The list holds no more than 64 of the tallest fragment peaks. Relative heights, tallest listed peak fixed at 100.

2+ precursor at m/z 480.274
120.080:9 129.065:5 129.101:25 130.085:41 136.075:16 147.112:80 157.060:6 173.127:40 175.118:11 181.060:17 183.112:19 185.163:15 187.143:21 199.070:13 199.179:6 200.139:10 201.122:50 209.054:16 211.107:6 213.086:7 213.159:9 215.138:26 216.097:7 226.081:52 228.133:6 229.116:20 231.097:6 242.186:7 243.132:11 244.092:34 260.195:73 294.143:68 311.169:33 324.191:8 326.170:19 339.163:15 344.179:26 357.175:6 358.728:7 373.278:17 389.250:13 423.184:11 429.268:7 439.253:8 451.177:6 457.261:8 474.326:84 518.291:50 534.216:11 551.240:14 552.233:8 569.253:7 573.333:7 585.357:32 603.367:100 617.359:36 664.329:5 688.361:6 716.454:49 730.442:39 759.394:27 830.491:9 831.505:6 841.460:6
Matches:
* ENIETIIK: 70%
* ENLETLIK: 30%
Leucine and isoleucine cannot be told apart here.
Matched peaks under the best match:
ion	m/z
y1-H2O	129.101
y1-NH3	130.085
y1	147.112
int TI-CO	187.143
int NI-CO	200.139
int ET-H2O	213.086
int TI	215.138
a2	216.097
b2-H2O	226.081
int NI	228.133
int ET	231.097
y2-H2O	242.186
int IE	243.132
b2	244.092
y2	260.195
int IET-H2O	326.170
b3-H2O	339.163
int IET	344.179
b3	357.175
y6^2	358.728
y3	373.278
int IETI	457.261
y4	474.326
b5-H2O	569.253
y5-H2O	585.357
y5	603.367
y6	716.454
y7	830.491

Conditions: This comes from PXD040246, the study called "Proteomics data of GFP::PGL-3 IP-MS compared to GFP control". This one is from Caenorhabditis elegans. The sample: material: embryos; treatment: heat stress (26 °C); extract: GFP-Trap immunoprecipitation. Digestion was done with trypsin. Spectra from Orbitrap Exploris 480, fragmentation method HCD.